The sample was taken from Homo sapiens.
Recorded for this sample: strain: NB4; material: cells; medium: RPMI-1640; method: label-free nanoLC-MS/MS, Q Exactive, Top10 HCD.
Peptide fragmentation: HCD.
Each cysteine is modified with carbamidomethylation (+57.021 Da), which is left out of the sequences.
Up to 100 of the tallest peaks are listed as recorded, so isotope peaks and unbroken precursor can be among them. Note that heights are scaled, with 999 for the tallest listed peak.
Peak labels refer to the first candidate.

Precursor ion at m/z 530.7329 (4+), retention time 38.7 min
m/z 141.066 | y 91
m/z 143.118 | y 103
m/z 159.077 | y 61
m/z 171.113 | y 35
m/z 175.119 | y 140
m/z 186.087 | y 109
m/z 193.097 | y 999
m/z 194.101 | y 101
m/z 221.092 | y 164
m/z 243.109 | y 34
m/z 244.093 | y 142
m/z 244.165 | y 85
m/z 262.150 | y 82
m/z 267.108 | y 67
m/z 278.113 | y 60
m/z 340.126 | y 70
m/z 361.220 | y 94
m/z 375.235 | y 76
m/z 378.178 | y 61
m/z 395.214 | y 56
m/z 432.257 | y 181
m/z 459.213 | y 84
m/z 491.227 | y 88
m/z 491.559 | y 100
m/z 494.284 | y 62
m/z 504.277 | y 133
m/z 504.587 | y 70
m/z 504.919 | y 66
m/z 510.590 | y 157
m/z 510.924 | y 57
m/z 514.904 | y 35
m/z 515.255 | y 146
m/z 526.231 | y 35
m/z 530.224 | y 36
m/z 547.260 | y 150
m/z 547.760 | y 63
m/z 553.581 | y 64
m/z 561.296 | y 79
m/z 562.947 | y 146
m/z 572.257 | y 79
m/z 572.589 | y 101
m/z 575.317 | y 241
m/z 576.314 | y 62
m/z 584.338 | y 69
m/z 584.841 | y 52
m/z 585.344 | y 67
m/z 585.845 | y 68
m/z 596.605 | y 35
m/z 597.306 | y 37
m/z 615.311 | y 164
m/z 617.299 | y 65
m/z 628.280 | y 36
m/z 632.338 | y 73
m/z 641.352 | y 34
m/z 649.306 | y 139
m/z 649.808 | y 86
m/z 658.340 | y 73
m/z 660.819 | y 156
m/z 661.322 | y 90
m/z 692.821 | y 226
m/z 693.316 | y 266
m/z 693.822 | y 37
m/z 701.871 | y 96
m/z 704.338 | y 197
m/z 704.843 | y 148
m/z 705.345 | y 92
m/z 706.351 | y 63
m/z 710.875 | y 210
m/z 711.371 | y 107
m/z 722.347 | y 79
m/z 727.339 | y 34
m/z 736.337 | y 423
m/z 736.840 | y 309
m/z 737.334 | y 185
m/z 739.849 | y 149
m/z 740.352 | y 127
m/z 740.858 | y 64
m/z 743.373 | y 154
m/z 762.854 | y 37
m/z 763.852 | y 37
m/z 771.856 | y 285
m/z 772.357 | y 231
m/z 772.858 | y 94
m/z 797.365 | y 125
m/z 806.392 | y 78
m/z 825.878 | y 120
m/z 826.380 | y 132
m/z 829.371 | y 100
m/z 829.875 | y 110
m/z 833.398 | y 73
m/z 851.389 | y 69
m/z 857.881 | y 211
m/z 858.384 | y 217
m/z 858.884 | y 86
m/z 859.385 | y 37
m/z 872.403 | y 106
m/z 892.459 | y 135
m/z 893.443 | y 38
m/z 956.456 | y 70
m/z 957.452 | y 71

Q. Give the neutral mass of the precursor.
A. Neutral mass = 4 × (m/z − 1.00728) = 2118.902 Da.

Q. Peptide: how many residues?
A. Residues: 21.

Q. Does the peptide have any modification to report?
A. Yes, the peptide carries oxidation on M20.

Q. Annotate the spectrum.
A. 175.119 [y1 +R] | 459.213 [y3 +HM[Oxidation]] | 956.456 [y8] | 547.260 [y9++ +H] | 649.306 [y11++ +GF] | 692.821 [y12++ +S] | 736.337 [y13++ +S] | 491.227 [y13+++] | 771.856 [y14++ +A] | 514.904 [y14+++] | 829.371 [y15++ +D] | 857.881 [y16++ +G] | 572.257 [y16+++] | 221.092 [b2 +GY] | 278.113 [b3 +G] | 395.214 [y3-CH4SO] | 494.284 [y4-CH4SO] | 641.352 [y5-CH4SO] | 892.459 [y8-CH4SO] | 660.819 [y12-CH4SO++] | 704.338 [y13-CH4SO++] | 727.339 [y13-H2O++] | 762.854 [y14-H2O++] | 797.365 [y15-CH4SO++] | 825.878 [y16-CH4SO++] | 193.097 [a2] | 526.231 [parent-H2O++++] | 186.087 [int GGA] | 243.109 [int GGAG] | 244.093 [int AGD] | 194.101 [a2 iso1] | 491.559 [y13+++ iso1] | 547.760 [y9++ iso1] | 572.589 [y16+++ iso1] | 649.808 [y11++ iso1] | 661.322 [y12-CH4SO++ iso1] | 704.843 [y13-CH4SO++ iso1] | 705.345 [y13-CH4SO++ iso2] | 736.840 [y13++ iso1] | 772.357 [y14++ iso1] | 772.858 [y14++ iso2] | 826.380 [y16-CH4SO++ iso1] | 829.875 [y15++ iso1] | 858.384 [y16++ iso1] | 858.884 [y16++ iso2] | 859.385 [y16++ iso3] | 957.452 [y8 iso1]

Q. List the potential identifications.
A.
- GYGGAGDASSGFHGGHFVHM[Oxidation]R	99%

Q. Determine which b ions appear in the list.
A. b2 and b3.

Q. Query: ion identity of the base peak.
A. m/z 193.097 is a2: the first 2 residues (GY), charge 1+, minus CO.

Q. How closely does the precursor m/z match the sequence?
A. The expected m/z is 530.7342, making the error -2.5 ppm.

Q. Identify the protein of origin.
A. Heterogeneous nuclear ribonucleoprotein H3 (HNRNPH3, P31942), residues 180 to 200.